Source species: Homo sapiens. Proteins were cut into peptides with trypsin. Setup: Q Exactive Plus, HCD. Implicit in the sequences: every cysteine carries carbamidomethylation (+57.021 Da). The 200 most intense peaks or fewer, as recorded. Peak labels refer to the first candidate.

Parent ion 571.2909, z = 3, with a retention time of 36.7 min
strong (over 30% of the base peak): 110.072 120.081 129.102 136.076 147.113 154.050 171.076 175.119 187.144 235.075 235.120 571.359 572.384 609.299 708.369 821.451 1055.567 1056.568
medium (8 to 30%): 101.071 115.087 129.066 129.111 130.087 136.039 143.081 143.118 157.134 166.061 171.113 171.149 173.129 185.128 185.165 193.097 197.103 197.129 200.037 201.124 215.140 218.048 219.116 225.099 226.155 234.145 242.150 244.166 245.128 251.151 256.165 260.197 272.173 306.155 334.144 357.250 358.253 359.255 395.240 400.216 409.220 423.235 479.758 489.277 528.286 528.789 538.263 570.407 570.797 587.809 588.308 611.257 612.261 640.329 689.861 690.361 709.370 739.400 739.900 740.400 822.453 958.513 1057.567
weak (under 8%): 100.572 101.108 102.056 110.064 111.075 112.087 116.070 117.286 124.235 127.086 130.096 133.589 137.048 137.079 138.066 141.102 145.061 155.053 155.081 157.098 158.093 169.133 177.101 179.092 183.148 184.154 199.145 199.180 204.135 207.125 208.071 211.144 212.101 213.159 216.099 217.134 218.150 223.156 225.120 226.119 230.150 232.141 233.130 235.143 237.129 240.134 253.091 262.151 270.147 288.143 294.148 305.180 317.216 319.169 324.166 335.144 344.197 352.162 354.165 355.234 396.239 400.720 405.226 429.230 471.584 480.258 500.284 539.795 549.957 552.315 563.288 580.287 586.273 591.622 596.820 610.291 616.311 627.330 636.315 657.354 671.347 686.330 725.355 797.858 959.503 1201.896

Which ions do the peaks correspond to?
{"175.119": "y1 +R", "409.220": "y3 +AY", "538.263": "y4 +E", "609.299": "y5 +A", "708.369": "y6 +V", "821.451": "y7 +L", "958.513": "y8 +H", "479.758": "y8++", "1055.567": "y9 +P", "528.286": "y9++", "596.820": "y10++ +H", "640.329": "y11++ +S", "689.861": "y12++ +V", "739.400": "y13++ +V", "235.075": "b2 +SM(ox)", "334.144": "b3 +V", "587.809": "b11++", "158.093": "y1-NH3", "171.076": "b2-CH4SO", "270.147": "b3-CH4SO", "690.361": "b7-CH4SO", "549.957": "precursor-CH4SO+++", "306.155": "int(VSH-H2O)", "324.166": "int(VSH)", "423.235": "int(VVSH)", "102.056": "immonium E", "110.072": "immonium H", "112.087": "immonium R-NH3", "136.076": "immonium Y", "111.075": "immonium H iso1", "137.079": "immonium Y iso1", "335.144": "b3 iso1", "480.258": "y8++ iso1", "528.789": "y9++ iso1", "588.308": "b11++ iso1", "709.370": "y6 iso1", "739.900": "y13++ iso1", "740.400": "y13++ iso2", "822.453": "y7 iso1", "1056.568": "y9 iso1", "1057.567": "y9 iso2"}

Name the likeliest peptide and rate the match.
SM(ox)VVSHPHLVAEAYR
Estimated probability: 0.99
Runners-up: none found

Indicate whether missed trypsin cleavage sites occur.
No.

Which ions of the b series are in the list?
b2, b3 and b11.

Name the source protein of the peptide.
Speckle-type POZ protein (SPOP, O43791), residues 340 to 354.

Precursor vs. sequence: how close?
theoretical_mz=571.2910; error=-0.2 ppm.